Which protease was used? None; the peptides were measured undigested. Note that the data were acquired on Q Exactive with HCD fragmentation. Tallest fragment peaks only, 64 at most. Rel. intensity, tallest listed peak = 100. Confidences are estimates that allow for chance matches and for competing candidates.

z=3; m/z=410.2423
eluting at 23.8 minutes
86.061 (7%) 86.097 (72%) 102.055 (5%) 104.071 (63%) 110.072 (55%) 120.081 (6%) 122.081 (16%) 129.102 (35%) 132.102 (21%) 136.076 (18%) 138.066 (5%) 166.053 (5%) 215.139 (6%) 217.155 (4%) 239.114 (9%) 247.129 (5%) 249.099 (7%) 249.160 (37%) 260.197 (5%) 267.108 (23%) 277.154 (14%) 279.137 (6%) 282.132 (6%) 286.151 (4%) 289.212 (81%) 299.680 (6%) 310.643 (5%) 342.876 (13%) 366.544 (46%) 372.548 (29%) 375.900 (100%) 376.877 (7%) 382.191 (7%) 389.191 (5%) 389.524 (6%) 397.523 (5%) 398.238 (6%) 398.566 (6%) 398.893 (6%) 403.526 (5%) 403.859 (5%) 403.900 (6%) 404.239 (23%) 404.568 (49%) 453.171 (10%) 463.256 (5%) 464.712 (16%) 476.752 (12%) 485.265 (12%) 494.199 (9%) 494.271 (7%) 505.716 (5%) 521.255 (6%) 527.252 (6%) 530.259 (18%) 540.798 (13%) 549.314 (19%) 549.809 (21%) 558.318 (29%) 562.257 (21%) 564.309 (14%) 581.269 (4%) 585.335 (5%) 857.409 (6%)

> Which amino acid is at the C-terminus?
Leucine or isoleucine [L/I].

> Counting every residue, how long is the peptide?
The peptide has 9 residues.

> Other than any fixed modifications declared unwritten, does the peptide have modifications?
The answer is no.

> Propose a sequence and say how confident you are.
RERRELEKL
Reliability: 90%

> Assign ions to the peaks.
86.10 → imm L/I
404.57 → precursor-NH3(3+)
404.24 → precursor-H2O(3+)
132.10 → y1
549.31 → b8(2+)
540.80 → b8-NH3(2+)
485.27 → b7(2+)
476.75 → b7-NH3(2+)
299.68 → b4(2+)
102.06 → imm E
260.20 → y2
286.15 → b2

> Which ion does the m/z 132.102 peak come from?
The peak at m/z 132.102 is the ion y1, which here means the last residue (L), charge 1+.

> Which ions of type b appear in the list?
b2, b4, b7 and b8.

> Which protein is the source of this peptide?
Centriole and centriolar satellite protein OFD1 (OFD1, O75665), residues 907 to 915.

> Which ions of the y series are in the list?
y1 and y2.